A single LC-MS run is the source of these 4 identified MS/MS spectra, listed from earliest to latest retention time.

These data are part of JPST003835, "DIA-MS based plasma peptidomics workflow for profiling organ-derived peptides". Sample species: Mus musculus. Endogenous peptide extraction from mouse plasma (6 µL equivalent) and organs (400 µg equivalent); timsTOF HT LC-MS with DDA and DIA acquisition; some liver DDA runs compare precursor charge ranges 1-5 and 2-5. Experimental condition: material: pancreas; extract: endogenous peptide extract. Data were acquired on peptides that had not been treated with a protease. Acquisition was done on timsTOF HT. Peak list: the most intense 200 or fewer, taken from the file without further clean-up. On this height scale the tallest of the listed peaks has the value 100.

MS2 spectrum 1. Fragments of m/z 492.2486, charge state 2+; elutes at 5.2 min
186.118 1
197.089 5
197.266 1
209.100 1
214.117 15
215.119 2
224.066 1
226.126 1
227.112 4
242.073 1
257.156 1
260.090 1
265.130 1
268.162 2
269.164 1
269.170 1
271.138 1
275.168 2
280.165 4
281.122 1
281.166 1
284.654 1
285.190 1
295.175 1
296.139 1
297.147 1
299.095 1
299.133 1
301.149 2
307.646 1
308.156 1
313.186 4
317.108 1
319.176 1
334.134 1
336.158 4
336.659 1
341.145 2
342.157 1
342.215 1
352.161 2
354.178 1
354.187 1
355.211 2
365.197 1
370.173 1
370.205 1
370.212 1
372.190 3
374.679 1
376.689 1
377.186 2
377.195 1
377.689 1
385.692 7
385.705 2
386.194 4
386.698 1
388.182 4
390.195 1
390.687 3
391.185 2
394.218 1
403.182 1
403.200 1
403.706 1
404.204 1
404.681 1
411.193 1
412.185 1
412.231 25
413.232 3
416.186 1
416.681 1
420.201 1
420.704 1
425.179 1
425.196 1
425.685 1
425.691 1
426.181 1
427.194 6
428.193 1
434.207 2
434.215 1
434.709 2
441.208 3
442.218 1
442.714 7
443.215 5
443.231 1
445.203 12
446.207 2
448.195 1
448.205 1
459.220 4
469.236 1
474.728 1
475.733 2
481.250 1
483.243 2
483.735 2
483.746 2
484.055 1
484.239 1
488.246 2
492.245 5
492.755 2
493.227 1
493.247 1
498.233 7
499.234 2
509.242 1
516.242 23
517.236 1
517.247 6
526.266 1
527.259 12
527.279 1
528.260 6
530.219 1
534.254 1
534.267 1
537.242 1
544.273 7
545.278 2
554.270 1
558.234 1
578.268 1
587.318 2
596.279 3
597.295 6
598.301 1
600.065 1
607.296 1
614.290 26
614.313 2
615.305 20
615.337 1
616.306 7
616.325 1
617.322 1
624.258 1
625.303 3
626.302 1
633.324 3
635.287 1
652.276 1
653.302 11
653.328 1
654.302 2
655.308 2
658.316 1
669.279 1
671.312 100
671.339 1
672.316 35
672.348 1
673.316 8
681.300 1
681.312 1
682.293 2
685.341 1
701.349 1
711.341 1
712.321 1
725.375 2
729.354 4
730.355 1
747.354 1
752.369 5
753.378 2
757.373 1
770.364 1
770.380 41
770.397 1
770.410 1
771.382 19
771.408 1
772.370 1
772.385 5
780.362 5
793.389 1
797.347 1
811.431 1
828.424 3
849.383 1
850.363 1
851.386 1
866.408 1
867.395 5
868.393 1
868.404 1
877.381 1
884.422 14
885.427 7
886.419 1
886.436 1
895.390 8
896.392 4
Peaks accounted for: 227.112 [y2] | 355.211 [y3] | 412.231 [y4] | 527.259 [y5] | 614.290 [y6] | 307.646 [y6^2] | 671.312 [y7] | 336.158 [y7^2] | 770.380 [y8] | 385.692 [y8^2] | 884.422 [y9] | 442.714 [y9^2] | 214.117 [b2] | 313.186 [b3] | 370.212 [b4] | 757.373 [b8] | 828.424 [b9] | 394.218 [y4-H2O] | 509.242 [y5-H2O] | 596.279 [y6-H2O] | 299.133 [y6-NH3^2] | 653.302 [y7-H2O] | 752.369 [y8-H2O] | 376.689 [y8-H2O^2] | 377.186 [y8-NH3^2] | 866.408 [y9-H2O] | 867.395 [y9-NH3] | 434.207 [y9-NH3^2] | 197.089 [b2-NH3] | 295.175 [b3-H2O] | 285.190 [a3] | 342.215 [a4] | 483.243 [p-H2O^2] | 483.735 [p-NH3^2] | 492.245 [p^2] | 260.090 [internal-GSD] | 271.138 [internal-NVG] | 301.149 [internal-DGK] | 317.108 [internal-GSDG] | 372.190 [internal-DGKA] | 388.182 [internal-SDGK] | 215.119 [b2+i] | 336.659 [y7^2+i] | 377.689 [y8-NH3^2+i] | 386.194 [y8^2+i] | 386.698 [y8^2+2i] | 413.232 [y4+i] | 443.215 [y9^2+i] | 483.746 [p-H2O^2+i] | 484.239 [p-NH3^2+i] | 528.260 [y5+i] | 654.302 [y7-H2O+i] | 655.308 [y7-H2O+2i] | 672.316 [y7+i] | 673.316 [y7+2i] | 753.378 [y8-H2O+i] | 771.382 [y8+i] | 772.385 [y8+2i] | 868.393 [y9-NH3+i] | 868.404 [y9-NH3+i] | 885.427 [y9+i] | 886.436 [y9+2i]
Putative peptide: VNVGSDGKAH (prob. 99%)
Modified residues: none
Error: -0.6 ppm
Backbone bonds with an ion: 9 of 9
Residues the ladder does not order: none

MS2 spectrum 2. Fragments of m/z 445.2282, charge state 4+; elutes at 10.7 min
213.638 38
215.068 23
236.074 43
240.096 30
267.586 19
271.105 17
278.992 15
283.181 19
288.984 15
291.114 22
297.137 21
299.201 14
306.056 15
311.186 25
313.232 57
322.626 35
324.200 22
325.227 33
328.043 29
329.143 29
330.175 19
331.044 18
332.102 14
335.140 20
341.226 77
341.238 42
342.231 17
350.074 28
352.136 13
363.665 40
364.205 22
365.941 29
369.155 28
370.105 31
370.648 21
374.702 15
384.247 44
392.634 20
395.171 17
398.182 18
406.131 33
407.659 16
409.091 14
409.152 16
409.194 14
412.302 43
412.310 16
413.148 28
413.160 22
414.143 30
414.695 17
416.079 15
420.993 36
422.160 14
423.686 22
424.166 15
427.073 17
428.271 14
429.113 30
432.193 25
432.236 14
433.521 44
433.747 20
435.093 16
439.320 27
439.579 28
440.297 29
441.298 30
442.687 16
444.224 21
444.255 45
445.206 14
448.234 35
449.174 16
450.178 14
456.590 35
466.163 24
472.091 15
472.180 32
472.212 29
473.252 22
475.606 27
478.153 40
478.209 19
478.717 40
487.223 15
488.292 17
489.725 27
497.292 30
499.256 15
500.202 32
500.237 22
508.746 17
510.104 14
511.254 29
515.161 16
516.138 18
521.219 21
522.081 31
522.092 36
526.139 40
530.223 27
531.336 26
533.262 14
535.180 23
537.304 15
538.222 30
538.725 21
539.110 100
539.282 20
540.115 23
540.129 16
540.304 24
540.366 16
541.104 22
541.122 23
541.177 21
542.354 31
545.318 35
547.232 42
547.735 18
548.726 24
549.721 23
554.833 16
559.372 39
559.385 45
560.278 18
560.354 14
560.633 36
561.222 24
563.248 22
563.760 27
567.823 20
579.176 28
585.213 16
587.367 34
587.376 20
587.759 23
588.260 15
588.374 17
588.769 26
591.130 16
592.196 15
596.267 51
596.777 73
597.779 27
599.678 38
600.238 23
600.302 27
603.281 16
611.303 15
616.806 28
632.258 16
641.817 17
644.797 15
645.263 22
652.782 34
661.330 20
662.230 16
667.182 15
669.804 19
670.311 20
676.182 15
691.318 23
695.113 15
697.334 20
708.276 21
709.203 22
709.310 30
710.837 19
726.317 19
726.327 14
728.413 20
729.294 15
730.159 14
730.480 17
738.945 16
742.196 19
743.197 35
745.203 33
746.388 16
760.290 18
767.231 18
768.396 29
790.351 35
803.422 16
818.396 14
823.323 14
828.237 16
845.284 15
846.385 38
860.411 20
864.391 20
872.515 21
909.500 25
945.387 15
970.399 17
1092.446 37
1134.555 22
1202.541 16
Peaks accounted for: 611.303 [y5] | 726.327 [y6] | 363.665 [y6^2] | 432.193 [y7^2] | 1092.446 [y9] | 596.267 [y10^2] | 669.804 [y11^2] | 341.226 [b3] | 440.297 [b4] | 587.367 [b5] | 709.310 [y6-NH3] | 423.686 [y7-NH3^2] | 538.222 [y9-NH3^2] | 587.759 [y10-NH3^2] | 324.200 [b3-NH3] | 313.232 [a3] | 412.302 [a4] | 342.231 [b3+i] | 538.725 [y9-NH3^2+i] | 588.260 [y10-NH3^2+i] | 670.311 [y11^2+i]
Putative peptide: RALVFVDNHDNQRGH (prob. 90%)
Modified residues: none
Error: +3.9 ppm
Backbone bonds with an ion: 7 of 14
Residues the ladder does not order: R1-L3, D7-N8, N11-H15

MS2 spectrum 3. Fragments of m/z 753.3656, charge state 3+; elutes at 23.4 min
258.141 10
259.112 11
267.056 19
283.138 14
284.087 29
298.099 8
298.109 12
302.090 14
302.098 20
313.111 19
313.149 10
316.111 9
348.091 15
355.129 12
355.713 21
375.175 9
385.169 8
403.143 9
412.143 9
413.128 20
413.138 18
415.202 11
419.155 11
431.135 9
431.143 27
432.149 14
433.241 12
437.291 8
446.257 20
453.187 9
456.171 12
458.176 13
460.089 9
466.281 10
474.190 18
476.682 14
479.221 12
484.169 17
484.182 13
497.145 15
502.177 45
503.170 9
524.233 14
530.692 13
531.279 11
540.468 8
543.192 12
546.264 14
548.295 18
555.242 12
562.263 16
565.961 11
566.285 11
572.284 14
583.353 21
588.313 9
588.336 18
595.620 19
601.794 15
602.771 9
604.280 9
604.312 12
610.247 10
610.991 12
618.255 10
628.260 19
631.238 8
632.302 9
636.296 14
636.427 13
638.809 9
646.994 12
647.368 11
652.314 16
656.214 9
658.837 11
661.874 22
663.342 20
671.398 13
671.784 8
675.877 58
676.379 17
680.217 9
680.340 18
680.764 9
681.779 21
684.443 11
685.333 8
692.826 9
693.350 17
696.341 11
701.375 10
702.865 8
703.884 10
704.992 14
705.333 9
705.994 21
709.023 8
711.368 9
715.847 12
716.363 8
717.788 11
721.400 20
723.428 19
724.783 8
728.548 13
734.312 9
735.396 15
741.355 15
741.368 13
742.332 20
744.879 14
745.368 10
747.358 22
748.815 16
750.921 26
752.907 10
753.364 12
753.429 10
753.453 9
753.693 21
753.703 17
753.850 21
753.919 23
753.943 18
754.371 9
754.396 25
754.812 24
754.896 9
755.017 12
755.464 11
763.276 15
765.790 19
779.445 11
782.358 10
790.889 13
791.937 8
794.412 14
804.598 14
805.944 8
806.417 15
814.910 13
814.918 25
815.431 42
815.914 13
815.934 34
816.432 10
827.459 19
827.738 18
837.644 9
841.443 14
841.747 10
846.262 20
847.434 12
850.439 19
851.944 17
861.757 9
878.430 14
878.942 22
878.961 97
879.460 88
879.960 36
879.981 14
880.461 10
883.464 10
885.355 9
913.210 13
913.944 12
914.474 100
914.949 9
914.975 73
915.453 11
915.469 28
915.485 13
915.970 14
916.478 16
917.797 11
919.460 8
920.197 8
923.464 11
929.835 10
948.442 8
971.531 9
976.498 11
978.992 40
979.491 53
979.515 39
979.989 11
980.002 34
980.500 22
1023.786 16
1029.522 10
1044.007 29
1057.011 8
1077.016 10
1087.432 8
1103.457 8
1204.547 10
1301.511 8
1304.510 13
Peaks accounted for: 583.353 [y5] | 647.368 [y12^2] | 675.877 [y13^2] | 814.918 [y15^2] | 850.439 [y16^2] | 878.961 [y17^2] | 914.474 [y18^2] | 978.992 [y19^2] | 302.098 [b3] | 431.143 [b4] | 502.177 [b5] | 466.281 [y4-H2O] | 806.417 [y15-NH3^2] | 841.443 [y16-H2O^2] | 284.087 [b3-H2O] | 413.128 [b4-H2O] | 484.169 [b5-H2O] | 403.143 [a4] | 747.358 [p-H2O^3] | 753.364 [p^3] | 316.111 [internal-GEE] | 432.149 [b4+i] | 676.379 [y13^2+i] | 753.693 [p^3+i] | 879.460 [y17^2+i] | 879.960 [y17^2+2i] | 880.461 [y17^2+3i] | 914.975 [y18^2+i] | 915.469 [y18^2+2i] | 915.970 [y18^2+3i] | 979.491 [y19^2+i] | 979.989 [y19^2+2i]
Putative peptide: DGEEAGAYDGPRTADGIVSHLK (prob. 90%)
Modified residues: none
Error: +6.1 ppm
Backbone bonds with an ion: 8 of 21
Residues the ladder does not order: D1-E3, Y8-D9, P11-I17, V18-K22

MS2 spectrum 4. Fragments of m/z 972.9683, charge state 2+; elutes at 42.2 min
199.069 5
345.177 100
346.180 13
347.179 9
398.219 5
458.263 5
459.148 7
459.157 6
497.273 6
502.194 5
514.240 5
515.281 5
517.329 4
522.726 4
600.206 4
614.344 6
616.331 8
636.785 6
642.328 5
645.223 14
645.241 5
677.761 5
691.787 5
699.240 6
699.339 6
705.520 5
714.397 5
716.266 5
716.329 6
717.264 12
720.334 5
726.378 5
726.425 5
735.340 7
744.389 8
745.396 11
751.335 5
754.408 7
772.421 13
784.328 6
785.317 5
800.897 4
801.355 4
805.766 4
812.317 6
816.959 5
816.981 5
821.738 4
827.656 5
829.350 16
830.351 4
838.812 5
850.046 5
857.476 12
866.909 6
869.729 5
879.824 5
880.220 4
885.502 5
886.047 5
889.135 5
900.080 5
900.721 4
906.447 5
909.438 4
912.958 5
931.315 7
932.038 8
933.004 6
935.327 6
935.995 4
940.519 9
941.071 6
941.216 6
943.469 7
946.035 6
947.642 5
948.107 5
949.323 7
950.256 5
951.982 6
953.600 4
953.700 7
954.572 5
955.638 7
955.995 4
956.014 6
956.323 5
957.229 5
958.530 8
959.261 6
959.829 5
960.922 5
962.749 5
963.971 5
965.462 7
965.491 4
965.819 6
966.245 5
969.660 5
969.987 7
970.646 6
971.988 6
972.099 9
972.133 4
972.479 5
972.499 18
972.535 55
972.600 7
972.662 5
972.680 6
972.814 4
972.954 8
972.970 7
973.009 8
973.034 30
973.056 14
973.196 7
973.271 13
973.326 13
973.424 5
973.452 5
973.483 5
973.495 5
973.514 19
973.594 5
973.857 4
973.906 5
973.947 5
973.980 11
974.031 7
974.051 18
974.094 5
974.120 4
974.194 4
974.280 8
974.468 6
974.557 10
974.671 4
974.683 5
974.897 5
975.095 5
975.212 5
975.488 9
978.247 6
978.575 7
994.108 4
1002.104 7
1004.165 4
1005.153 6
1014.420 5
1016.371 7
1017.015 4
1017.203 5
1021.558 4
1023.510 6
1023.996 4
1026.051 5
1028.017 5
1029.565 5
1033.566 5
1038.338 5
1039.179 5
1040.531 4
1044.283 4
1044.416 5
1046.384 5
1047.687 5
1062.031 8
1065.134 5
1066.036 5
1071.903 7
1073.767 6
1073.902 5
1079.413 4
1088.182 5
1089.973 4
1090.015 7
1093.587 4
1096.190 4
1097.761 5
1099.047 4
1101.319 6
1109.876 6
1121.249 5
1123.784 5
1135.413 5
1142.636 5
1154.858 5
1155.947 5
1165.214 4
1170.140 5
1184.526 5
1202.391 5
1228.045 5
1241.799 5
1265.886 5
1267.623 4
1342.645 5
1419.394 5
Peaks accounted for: 345.177 [y4] | 458.263 [y5] | 515.281 [y6] | 616.331 [y7] | 744.389 [y8] | 857.476 [y9] | 958.530 [y10] | 1029.565 [y11] | 459.148 [b4] | 645.223 [b5] | 716.266 [b6] | 829.350 [b7] | 497.273 [y6-H2O] | 726.378 [y8-H2O] | 940.519 [y10-H2O] | 699.240 [b6-NH3] | 812.317 [b7-NH3] | 1184.526 [b11-NH3] | 801.355 [a7] | 963.971 [p-H2O^2] | 972.970 [p^2] | 346.180 [y4+i] | 830.351 [b7+i]
Putative peptide: NNDDWALSATLQTGLPAGT (prob. 99%)
Modified residues: none
Error: -0.2 ppm
Backbone bonds with an ion: 12 of 18
Residues the ladder does not order: N1-D4, P16-T19